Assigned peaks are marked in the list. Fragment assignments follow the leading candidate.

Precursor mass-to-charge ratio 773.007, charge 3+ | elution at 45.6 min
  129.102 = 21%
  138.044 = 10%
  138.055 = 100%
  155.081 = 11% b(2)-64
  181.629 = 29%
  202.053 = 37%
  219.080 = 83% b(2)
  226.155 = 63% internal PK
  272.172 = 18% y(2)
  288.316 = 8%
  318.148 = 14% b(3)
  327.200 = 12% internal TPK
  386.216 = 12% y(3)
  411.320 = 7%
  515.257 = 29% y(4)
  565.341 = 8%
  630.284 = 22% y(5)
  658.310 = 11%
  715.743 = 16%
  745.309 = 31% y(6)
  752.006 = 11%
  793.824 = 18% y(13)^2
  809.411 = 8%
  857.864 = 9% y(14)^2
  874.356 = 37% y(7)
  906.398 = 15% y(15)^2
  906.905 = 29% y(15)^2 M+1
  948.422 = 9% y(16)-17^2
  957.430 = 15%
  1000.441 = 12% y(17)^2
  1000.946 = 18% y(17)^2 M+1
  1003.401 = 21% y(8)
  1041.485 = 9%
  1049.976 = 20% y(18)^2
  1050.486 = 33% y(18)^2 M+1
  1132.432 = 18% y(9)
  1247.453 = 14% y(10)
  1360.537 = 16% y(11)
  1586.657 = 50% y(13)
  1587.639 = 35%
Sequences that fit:
1. AM[Oxidation]VSTPKPELDEEEDDENPR [confident, 99%]
PTMs: oxidation on M2; Formula: C94H149N25O41S; Theoretical neutral mass: 2316.0064 Da; Intensity explained: 65%; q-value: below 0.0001

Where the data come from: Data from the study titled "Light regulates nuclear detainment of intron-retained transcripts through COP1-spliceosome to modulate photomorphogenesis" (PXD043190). Sample from Arabidopsis thaliana. The sample: genotype: DCS2 overexpression (YFP tag); treatment: immunoprecipitation bait DCS2 (YFP tag). Protease: trypsin. The instrument in this experiment was Orbitrap Fusion; ions were fragmented by HCD.